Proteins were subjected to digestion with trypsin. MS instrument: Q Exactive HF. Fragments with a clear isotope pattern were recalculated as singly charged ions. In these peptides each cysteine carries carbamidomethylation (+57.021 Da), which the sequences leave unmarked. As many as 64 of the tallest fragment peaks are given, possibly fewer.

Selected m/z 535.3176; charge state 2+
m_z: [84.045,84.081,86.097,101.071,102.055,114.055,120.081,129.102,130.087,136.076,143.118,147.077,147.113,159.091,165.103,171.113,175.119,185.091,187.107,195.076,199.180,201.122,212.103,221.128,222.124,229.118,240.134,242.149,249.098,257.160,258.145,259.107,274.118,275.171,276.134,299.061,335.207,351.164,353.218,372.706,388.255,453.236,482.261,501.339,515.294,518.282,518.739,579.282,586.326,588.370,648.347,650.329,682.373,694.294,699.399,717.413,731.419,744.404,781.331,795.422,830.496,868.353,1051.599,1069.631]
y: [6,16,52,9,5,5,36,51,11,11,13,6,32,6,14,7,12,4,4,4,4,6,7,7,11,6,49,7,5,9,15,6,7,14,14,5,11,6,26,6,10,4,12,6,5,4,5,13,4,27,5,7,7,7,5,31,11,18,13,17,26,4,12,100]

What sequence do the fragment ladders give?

Since the precursor at m/z 535.3176 has charge 2+, its neutral mass is 1068.621 Da.

The y-ion series, read from the C-terminus, with a start of 19.018 (water plus a proton):
y1 147.113: +128.095 = K
y2 275.171: +128.058 = Q
y3 388.255: +113.084 = L/I
y4 501.339: +113.084 = L/I
y5 588.370: +87.031 = S
y6 717.413: +129.043 = E
y7 830.496: +113.083 = L/I
Subtracting the last y ion from MH+: 239.13 = a gap, left open

b ions read from the N-terminal end; the starting point is a proton (1.007):
b ion 240.134: +239.127 = a gap, left open
b ion 353.218: +113.084 = L/I
b ion 482.261: +129.043 = E
b ion 682.373: +200.112 = a gap, perhaps L/I + S, or T + V
What is left from the last b ion to MH+ less water: 369.24 = a gap, left open

Putting the steps together: (239.127 Da)LESLLQK. This is not a full sequence. L = Leu or Ile.

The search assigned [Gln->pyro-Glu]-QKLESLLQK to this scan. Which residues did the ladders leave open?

239.127 = [Gln->pyro-Glu]-QK (calculated 239.127)
Peptide mass: 1068.618 Da (calculated).

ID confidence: secure
Assignments: y1 (147.113); y2 (275.171); y3 (388.255); y4 (501.339); y5 (588.370); y6 (717.413); y7 (830.496); b2 (240.134); b3 (353.218); b4 (482.261); b6 (682.373); y1-H2O (129.102); y1-NH3 (130.087); y2-H2O (257.160); y2-NH3 (258.145); y6-H2O (699.399); b2-H2O (222.124); b3-H2O (335.207); a1 (84.045); precursor (1069.631); internal SL (201.122); internal LQ (242.149); imm K-NH3 (84.081); imm L/I (86.097); imm Q (101.071); imm E (102.055)